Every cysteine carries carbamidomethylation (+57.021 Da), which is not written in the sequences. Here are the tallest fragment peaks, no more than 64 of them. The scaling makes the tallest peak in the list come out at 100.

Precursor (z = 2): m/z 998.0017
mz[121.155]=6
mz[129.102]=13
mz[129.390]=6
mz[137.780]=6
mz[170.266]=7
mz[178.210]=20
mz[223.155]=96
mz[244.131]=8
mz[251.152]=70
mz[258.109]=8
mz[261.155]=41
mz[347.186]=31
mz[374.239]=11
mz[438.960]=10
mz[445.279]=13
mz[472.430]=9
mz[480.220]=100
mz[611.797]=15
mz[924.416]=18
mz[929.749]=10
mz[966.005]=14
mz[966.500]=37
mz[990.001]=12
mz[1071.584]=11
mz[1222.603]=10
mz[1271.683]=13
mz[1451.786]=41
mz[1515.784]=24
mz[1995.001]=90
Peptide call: HINDPM(+15.99)SIANLQEAALNK
Probability: 0.90
Competing matches: n/a
Modifications: oxidation on M6; Formula: C84H139N25O29S; Calculated monoisotopic mass: 1993.9891 Da; Precursor error: -0.1 ppm; Cleavages seen: 8 of 17; Observed mass: 1993.989 Da; Order taken from the database: H1-I2, N3-D4, P5-M6, S7-I8, A9-L11, Q12-A14, N17-K18
Ion assignments:
y1-H2O: 129.10
a2: 223.16
y2-NH3: 244.13
b2: 251.15
QE internal: 258.11
y2: 261.16
b3-H2O: 347.19
y3: 374.24
y4: 445.28
b4: 480.22
b11++: 611.80
b8: 924.42
precursor-CH4SO++: 966.01
y10: 1071.58
b11: 1222.60
y12: 1271.68
y14-CH4SO: 1451.79
y14: 1515.78
precursor: 1995.00

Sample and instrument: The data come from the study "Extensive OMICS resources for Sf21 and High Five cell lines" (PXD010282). The study covers Spodoptera frugiperda and Trichoplusia ni. Enzymatic digestion was performed using trypsin. Where isotope peaks gave a fragment's charge, it was converted to its singly charged m/z.